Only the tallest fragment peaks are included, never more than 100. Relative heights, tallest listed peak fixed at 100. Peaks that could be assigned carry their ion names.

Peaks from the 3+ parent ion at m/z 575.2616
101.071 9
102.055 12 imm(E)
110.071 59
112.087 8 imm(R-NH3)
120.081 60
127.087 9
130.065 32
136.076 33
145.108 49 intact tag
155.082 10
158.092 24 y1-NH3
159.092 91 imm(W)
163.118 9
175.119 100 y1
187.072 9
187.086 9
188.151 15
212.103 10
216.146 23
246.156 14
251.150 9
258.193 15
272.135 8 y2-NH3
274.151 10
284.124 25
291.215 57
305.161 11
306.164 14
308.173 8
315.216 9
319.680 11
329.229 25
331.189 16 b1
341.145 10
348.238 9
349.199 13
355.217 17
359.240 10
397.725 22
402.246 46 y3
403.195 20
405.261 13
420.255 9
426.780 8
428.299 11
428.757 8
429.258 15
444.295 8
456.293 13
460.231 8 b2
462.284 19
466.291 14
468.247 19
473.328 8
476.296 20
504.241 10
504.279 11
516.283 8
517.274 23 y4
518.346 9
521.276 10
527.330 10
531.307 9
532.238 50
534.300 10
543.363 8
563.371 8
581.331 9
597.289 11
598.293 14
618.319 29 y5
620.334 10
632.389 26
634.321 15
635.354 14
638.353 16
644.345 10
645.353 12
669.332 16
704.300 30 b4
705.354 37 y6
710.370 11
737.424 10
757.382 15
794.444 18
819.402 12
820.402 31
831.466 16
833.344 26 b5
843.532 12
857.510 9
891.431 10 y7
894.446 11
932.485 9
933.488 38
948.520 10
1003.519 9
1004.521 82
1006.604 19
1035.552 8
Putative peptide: (itraq4)-WEDEEWSTDLNR
Est. probability: 99%
Modifications: an iTRAQ 4-plex tag on the N-terminus | Formula: C72[13C]3H106N19[15N]O27 | Share of listed intensity explained: 27% | Bonds covered: 9 of 11 | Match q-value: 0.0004 | Precursor neutral mass: 1722.763 Da

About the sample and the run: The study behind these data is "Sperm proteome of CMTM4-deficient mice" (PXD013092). The sample comes from Mus musculus. Experimental condition: material: sperm; itraq mix: Cmtm4 knockout and wild type. The protein sample was treated with trypsin for digestion. Instrument: Q Exactive.